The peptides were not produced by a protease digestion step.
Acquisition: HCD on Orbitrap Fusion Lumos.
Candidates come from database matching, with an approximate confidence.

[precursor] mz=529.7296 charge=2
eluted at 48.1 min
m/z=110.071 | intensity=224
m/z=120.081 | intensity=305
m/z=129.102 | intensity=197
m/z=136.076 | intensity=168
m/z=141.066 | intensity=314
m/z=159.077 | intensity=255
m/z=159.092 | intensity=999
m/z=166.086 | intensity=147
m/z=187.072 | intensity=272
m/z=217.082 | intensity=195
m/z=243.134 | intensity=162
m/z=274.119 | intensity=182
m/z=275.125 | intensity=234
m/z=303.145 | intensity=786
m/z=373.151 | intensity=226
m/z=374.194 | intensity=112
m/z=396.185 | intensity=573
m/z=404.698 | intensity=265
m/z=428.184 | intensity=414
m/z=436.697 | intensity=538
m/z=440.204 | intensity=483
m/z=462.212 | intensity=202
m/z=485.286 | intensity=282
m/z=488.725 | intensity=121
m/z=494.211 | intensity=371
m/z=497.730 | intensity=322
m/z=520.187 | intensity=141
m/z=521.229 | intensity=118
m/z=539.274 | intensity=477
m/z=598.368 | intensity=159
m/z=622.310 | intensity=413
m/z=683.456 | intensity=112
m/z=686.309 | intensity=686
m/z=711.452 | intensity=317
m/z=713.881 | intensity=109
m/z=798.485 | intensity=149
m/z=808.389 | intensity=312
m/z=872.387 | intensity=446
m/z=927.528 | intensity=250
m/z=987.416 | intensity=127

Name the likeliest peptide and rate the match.
ADWM(ox)VHHF
Certainty: secure, 99%
Runners-up: nothing close

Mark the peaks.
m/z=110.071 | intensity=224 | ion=H immonium
m/z=120.081 | intensity=305 | ion=F immonium
m/z=129.102 | intensity=197 | ion=unassigned
m/z=136.076 | intensity=168 | ion=unassigned
m/z=141.066 | intensity=314 | ion=unassigned
m/z=159.077 | intensity=255 | ion=a2
m/z=159.092 | intensity=999 | ion=W immonium
m/z=166.086 | intensity=147 | ion=y1
m/z=187.072 | intensity=272 | ion=b2
m/z=217.082 | intensity=195 | ion=unassigned
m/z=243.134 | intensity=162 | ion=unassigned
m/z=274.119 | intensity=182 | ion=unassigned
m/z=275.125 | intensity=234 | ion=internal-HH
m/z=303.145 | intensity=786 | ion=y2
m/z=373.151 | intensity=226 | ion=b3
m/z=374.194 | intensity=112 | ion=internal-VHH
m/z=396.185 | intensity=573 | ion=unassigned
m/z=404.698 | intensity=265 | ion=y6-64^2
m/z=428.184 | intensity=414 | ion=unassigned
m/z=436.697 | intensity=538 | ion=y6^2
m/z=440.204 | intensity=483 | ion=y3
m/z=462.212 | intensity=202 | ion=y7-64^2
m/z=485.286 | intensity=282 | ion=unassigned
m/z=488.725 | intensity=121 | ion=unassigned
m/z=494.211 | intensity=371 | ion=y7^2
m/z=497.730 | intensity=322 | ion=p-64^2
m/z=520.187 | intensity=141 | ion=b4
m/z=521.229 | intensity=118 | ion=internal-M(ox)VHH
m/z=539.274 | intensity=477 | ion=y4
m/z=598.368 | intensity=159 | ion=unassigned
m/z=622.310 | intensity=413 | ion=y5-64
m/z=683.456 | intensity=112 | ion=unassigned
m/z=686.309 | intensity=686 | ion=y5
m/z=711.452 | intensity=317 | ion=unassigned
m/z=713.881 | intensity=109 | ion=unassigned
m/z=798.485 | intensity=149 | ion=unassigned
m/z=808.389 | intensity=312 | ion=y6-64
m/z=872.387 | intensity=446 | ion=y6
m/z=927.528 | intensity=250 | ion=unassigned
m/z=987.416 | intensity=127 | ion=y7